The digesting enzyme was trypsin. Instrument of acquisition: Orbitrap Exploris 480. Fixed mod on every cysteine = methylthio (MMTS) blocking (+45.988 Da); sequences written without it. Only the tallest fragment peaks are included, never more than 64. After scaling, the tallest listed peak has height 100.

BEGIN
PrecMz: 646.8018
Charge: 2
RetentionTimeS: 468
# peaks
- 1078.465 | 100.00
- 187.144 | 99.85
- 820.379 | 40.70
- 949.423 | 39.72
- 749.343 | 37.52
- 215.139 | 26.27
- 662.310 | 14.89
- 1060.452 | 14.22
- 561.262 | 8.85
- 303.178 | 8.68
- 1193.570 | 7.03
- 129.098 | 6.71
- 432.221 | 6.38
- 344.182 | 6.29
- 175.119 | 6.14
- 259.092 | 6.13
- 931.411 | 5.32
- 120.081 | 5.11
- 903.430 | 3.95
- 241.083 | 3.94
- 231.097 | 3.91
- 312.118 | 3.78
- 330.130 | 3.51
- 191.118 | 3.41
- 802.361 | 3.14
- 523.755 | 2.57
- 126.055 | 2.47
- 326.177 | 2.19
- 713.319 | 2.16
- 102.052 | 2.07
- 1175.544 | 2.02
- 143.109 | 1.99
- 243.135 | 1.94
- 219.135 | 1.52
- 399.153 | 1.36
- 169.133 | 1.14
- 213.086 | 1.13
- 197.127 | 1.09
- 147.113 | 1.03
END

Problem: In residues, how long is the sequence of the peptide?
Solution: 11 residues long.

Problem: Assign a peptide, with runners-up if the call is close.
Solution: TIEEASTEEQR
Confidence: 99%

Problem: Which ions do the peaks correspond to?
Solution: y1 (175.12); a2 (187.14); b2-H2O (197.13); internal TE-H2O (213.09); b2 (215.14); internal TE (231.10); internal EE-H2O (241.08); internal IE (243.14); internal EE (259.09); y2 (303.18); internal EEA-H2O (312.12); internal EEA (330.13); b3 (344.18); y3 (432.22); y4 (561.26); y5 (662.31); y6 (749.34); y7 (820.38); y8-H2O (931.41); y8 (949.42); y9-H2O (1060.45); y9 (1078.47)

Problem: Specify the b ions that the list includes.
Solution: b2 and b3.

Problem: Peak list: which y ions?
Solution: y1, y2, y3, y4, y5, y6, y7, y8 and y9.